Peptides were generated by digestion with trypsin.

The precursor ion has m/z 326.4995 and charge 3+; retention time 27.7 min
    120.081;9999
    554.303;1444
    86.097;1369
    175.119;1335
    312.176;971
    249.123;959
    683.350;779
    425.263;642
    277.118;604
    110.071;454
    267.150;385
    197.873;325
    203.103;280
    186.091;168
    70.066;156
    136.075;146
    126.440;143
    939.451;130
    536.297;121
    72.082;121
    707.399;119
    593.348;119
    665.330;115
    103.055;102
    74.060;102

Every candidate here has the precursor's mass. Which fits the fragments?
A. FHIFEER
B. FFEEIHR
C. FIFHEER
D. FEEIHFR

The answer is B.

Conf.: firm, 99%
Labelled peaks:
imm L/I 86.097
imm H 110.071
imm F 120.081
y1 175.119
int FE-28 249.123
a2 267.150
int FE 277.118
y2 312.176
y3 425.263
y4-18 536.297
y4 554.303
y5-18 665.330
y5 683.350